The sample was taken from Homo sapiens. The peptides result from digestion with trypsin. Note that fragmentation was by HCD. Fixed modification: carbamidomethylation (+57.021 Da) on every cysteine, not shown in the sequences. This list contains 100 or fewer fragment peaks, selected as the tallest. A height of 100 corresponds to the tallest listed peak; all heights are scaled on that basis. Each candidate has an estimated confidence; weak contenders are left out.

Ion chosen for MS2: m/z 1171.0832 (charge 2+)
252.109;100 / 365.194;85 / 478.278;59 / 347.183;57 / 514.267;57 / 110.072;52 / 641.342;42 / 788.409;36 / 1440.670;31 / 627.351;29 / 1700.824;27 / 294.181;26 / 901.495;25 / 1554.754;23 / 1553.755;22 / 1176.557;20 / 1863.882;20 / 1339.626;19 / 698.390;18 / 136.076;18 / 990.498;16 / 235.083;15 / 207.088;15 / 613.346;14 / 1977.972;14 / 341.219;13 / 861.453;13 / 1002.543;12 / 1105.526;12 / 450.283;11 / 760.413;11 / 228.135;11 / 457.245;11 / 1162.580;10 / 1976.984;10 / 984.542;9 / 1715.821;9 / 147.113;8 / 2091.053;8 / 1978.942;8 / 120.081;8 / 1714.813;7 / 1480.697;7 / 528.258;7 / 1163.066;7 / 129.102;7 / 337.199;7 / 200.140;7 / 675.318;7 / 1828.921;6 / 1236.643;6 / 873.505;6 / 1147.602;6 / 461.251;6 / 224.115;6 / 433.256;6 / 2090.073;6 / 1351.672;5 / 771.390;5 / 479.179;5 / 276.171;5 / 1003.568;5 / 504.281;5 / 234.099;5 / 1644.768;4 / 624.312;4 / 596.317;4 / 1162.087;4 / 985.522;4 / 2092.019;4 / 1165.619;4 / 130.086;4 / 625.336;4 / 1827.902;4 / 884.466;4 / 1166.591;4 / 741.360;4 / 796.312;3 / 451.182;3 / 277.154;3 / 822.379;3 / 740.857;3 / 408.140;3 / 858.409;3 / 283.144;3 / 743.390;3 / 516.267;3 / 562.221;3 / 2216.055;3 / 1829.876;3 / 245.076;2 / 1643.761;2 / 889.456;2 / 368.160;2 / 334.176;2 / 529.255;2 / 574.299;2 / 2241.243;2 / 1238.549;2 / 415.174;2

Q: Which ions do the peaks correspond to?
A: immonium H (110.072), immonium F (120.081), y1-H2O+ (129.102), y1-NH3+ (130.086), immonium Y (136.076), y1+ (147.113), internal-NI-CO (200.140), a2+ (224.115), internal-NI (228.135), b2-H2O+ (234.099), b2-NH3+ (235.083), internal-DE (245.076), b2+ (252.109), y2-H2O+ (276.171), y2-NH3+ (277.154), y2+ (294.181), internal-IGY (334.176), a3+ (337.199), internal-NIL (341.219), b3-H2O+ (347.183), b3+ (365.194), internal-GYF (368.160), internal-DEY (408.140), a4+ (450.283), internal-TYAD (451.182), y3+ (457.245), b4-NH3+ (461.251), b4+ (478.278), internal-YADE (479.179), internal-NILY (504.281), y4+ (514.267), b9-H2O++ (574.299), a5+ (613.346), b5-NH3+ (624.312), y5+ (627.351), b5+ (641.342), y6+ (698.390), b12++ (740.857), b12++ 13C (741.360), a6+ (760.413), b6-NH3+ (771.390), b6+ (788.409), y7+ (861.453), a7+ (873.505), b7-NH3+ (884.466), b7+ (901.495), b8-NH3+ (985.522), y8+ (990.498), b8+ (1002.543), y9+ (1105.526), b9-H2O+ (1147.602), p-H2O++ (1162.087), p-H2O++ 13C (1162.580), y10+ (1176.557), b10+ (1236.643), y11+ (1339.626), b11+ (1351.672), y12+ (1440.670), y13+ (1553.755), y13+ 13C (1554.754), y14+ (1700.824), b14+ (1714.813), b14+ 13C (1715.821), b15+ (1827.902), y15+ (1863.882), y16+ (1976.984), y16+ 13C (1977.972), y17+ (2090.073)

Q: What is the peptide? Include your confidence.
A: HNILYFLTYADEYAIGYFK
Est. probability: 95%

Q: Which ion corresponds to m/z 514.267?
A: The signal at m/z 514.267 corresponds to y4+, namely the last 4 residues (GYFK), charge 1+.

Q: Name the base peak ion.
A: The peak at m/z 252.109 is the ion b2+, which here means the first 2 residues (HN), charge 1+.

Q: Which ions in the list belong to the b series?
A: b2, b3, b4, b5, b6, b7, b8, b10, b11, b12, b14 and b15.

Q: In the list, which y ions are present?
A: y1, y2, y3, y4, y5, y6, y7, y8, y9, y10, y11, y12, y13, y14, y15, y16 and y17.